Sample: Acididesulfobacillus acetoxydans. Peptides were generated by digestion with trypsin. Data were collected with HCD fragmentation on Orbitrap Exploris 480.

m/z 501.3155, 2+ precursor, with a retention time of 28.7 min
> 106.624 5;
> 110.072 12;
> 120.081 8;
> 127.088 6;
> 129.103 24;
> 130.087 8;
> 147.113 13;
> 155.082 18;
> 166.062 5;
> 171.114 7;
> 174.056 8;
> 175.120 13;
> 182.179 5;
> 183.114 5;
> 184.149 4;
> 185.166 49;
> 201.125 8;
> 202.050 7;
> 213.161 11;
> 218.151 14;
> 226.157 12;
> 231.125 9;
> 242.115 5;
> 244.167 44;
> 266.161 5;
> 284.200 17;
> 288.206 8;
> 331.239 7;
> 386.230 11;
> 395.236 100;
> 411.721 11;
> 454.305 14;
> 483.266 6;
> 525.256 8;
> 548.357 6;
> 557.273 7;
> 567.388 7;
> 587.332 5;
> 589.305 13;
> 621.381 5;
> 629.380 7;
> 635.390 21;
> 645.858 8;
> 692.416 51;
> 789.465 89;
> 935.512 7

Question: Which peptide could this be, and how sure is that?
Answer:
* LVPGSFILR | very high, 99%

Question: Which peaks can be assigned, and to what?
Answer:
- y1, 175.120
- y2, 288.206
- y4, 548.357
- y5, 635.390
- y6, 692.416
- y7, 789.465
- y7++, 395.236
- b2, 213.161
- y7-H2O++, 386.230
- a2, 185.166
- int. PG-CO, 127.088
- int. PG, 155.082
- int. PGS, 242.115
- imm F, 120.081